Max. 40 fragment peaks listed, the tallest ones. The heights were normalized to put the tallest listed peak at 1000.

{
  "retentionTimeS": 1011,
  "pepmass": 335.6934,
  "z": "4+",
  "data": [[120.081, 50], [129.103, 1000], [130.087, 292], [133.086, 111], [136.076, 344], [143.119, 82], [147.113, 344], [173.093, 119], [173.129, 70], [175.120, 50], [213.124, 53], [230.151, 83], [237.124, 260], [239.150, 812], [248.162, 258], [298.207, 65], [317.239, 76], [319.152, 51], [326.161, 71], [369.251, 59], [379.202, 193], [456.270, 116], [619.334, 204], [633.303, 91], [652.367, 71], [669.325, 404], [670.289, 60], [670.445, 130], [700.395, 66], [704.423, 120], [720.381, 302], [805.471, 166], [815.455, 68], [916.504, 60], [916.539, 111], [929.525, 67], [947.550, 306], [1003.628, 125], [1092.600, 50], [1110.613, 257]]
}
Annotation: 147.11 (y1), 248.16 (y2), 379.20 (y3), 947.55 (y8), 1110.61 (y9), 230.15 (b2), 720.38 (b6), 1092.60 (b9), 129.10 (y1-H2O), 130.09 (y1-NH3), 213.12 (b2-NH3), 456.27 (GRNK internal), 136.08 (imm(Y))
Shortlist:
1) KTYGRNKIMTK, 99%
Elemental formula: C58H102N18O16S; Precursor mass error: +0.2 ppm; Explained intensity: 50%; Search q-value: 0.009; Protein: Mast cell carboxypeptidase A (CPA3, P15088); Location: 195-205; Measured neutral mass: 1338.744 Da; Residues the ladder does not order: K1-T2, G4-N6, K7-I8

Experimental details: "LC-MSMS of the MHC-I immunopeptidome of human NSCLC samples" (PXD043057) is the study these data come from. Organism of origin: Homo sapiens. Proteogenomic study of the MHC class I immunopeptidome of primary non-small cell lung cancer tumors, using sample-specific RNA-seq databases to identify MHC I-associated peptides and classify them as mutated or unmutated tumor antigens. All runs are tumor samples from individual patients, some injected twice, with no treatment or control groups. Conditions of this sample: material: lung tumor tissue; clinical group: non-small cell lung carcinoma; extract: MHC class I immunoprecipitation (W6/32), eluted peptides. No protease digestion was performed before the peptides were measured. Measurements were performed with orbitrap as the instrument.